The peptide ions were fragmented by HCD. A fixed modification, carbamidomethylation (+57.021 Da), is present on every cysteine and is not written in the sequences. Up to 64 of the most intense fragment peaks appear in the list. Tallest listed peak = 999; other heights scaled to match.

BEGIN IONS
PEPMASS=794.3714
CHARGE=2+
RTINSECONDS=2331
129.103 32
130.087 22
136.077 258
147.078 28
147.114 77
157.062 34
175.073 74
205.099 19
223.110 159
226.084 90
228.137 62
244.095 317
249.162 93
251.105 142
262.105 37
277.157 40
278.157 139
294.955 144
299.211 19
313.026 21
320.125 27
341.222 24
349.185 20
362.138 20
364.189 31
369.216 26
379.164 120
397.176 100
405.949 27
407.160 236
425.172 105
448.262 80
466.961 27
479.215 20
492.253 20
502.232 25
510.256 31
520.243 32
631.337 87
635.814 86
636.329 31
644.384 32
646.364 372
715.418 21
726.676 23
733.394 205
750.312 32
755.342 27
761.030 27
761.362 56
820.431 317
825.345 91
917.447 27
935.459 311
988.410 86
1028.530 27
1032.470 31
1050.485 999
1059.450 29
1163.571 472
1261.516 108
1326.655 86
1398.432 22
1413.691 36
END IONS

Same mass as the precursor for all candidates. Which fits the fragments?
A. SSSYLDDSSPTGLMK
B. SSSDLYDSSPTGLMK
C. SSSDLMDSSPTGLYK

Answer A: SSSYLDDSSPTGLMK. In terms of matched b and y ions, the counts are 12 for A, 9 for B and 3 for C.

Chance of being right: 0.99
Ion assignments: y1 at 147.114, y2 at 278.157, y4 at 448.262, y6 at 646.364, y7 at 733.394, y8 at 820.431, y9 at 935.459, y10 at 1050.485, y11 at 1163.571, b2 at 175.073, b3 at 262.105, b4 at 425.172, y1-H2O at 129.103, y1-NH3 at 130.087, y9-H2O at 917.447, y10-H2O at 1032.470, b2-H2O at 157.062, b3-H2O at 244.095, b4-H2O at 407.160, b5-H2O at 520.243, a2 at 147.078, a4 at 397.176, int SY-CO at 223.110, int YL-CO at 249.162, int SY at 251.105, int YL at 277.157, int SYL at 364.189, int PTGL at 369.216, int SYLD at 479.215, imm Y at 136.077